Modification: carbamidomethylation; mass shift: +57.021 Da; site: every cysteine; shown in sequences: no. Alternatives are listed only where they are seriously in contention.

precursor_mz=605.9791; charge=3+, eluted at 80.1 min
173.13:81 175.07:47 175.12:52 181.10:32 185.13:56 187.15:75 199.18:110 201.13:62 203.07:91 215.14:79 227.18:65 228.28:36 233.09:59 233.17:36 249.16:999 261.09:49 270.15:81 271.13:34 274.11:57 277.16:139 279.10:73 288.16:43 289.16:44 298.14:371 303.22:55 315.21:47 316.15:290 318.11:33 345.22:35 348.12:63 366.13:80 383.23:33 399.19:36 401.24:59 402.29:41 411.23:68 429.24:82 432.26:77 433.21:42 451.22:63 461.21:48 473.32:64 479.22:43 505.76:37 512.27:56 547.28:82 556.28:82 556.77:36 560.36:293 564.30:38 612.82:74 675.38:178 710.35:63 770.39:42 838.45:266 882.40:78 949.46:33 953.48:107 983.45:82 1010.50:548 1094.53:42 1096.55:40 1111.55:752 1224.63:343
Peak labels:
- 173.13: int. SI-CO
- 175.07: int. N(+0.98)S-CO
- 187.15: int. LT-CO
- 199.18: int. IL-CO
- 201.13: int. SI
- 203.07: int. N(+0.98)S
- 215.14: int. LT
- 227.18: int. IL
- 249.16: a2
- 274.11: int. TGD
- 277.16: b2
- 279.10: int. YN(+0.98)
- 298.14: int. N(+0.98)SI-H2O
- 303.22: y2
- 316.15: int. N(+0.98)SI
- 348.12: int. YN(+0.98)S-H2O
- 366.13: int. YN(+0.98)S
- 402.29: y3
- 429.24: int. N(+0.98)SIL
- 451.22: a4
- 461.21: b4-H2O
- 473.32: y4
- 479.22: b4
- 505.76: y9++
- 556.28: y10++
- 560.36: y5
- 612.82: y11++
- 675.38: y6
- 770.39: y14++
- 838.45: y7
- 953.48: y8
- 1010.50: y9
- 1094.53: y10-NH3
- 1111.55: y10
- 1224.63: y11
Call: LYN(+0.98)SILTGDYDSAVRK
ID confidence: 0.95
Matched intensity: 80% | Observed mass: 1814.915 Da | Stretches of unproven order: L1-Y2, N3-S4, R15-K16

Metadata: The sample comes from Bombyx mori. The sample: material: whole animal; time: egg, freshly laid (white); stage: egg. The protease used was trypsin. The peptide ions were fragmented by HCD; the mass spectrometer was Orbitrap Exploris 480.